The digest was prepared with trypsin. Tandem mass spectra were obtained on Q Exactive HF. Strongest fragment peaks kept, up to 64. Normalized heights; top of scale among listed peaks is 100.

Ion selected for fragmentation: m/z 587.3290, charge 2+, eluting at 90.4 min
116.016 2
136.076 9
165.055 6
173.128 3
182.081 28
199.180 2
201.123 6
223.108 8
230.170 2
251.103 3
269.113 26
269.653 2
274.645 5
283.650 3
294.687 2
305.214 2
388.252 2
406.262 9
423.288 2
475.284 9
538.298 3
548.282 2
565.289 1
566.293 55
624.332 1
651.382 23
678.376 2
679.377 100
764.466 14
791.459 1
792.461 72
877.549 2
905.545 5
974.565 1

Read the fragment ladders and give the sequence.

The precursor has m/z 587.3290 and charge 2+, which gives a neutral mass of 1172.643 Da.

For the b series, read from the N-terminus and start from a proton (1.007):
b1 406.262: +405.255 = T with the terminal +304.21
b2 566.293: +160.031 = C(+57.02)
b3 679.377: +113.084 = L/I
b4 792.461: +113.084 = L/I
b5 905.545: +113.084 = L/I
Whole peptide (MH+, less water) minus the last b ion: 250.10 = a gap that could be S + Y

Combined: (tmtpro)-TC(cam)LLL{250.10}. These steps give only the mass of each gap. Each L may be isoleucine.

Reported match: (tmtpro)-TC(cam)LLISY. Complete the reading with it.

250.10: SY, 250.095 by calculation
Whole peptide: calculated 1172.644 Da, measured 1172.643.

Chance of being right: 95%
Peak annotations:
136.076 Imm-Y
173.128 int(IS-CO)
182.081 y1
201.123 int(IS)
251.103 y2-H2O
269.113 y2
305.214 intact tag
406.262 b1
538.298 a2
548.282 b2-H2O
566.293 b2
651.382 a3
679.377 b3
764.466 a4
792.461 b4
877.549 a5
905.545 b5
974.565 b6-H2O